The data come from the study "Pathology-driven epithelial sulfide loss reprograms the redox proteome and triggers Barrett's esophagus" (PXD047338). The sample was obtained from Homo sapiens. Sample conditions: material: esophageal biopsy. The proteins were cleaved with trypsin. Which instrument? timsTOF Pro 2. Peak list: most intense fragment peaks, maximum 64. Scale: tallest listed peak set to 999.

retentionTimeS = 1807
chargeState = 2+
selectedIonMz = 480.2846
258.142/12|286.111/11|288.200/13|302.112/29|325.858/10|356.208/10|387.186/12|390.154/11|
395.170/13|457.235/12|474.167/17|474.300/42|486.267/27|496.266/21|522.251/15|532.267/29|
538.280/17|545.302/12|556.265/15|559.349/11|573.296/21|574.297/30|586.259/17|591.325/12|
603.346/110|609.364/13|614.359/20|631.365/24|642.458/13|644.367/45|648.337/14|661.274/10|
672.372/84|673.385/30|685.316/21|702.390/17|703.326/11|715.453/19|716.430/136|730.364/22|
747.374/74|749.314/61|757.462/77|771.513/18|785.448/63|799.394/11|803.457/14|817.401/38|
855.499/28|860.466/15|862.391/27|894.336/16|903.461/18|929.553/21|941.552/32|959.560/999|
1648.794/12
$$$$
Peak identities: y2 288.20, y4 474.30, y5 603.35, y6 716.43, b4 486.27, b5 573.30, b6 672.37, b7 785.45, y7-NH3 855.50, b5-NH3 556.27, a5 545.30, a6 644.37, p 959.56
Match: SRIESVLR, probability 0.99
Error: -1.4 ppm
Share of listed intensity explained: 63%
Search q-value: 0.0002
From protein: Transmembrane protease serine 11D (TMPRSS11D, O60235)
Protein's organism: Homo sapiens
Neutral mass: 958.555 Da
Residues whose order the peaks leave open: S1-R2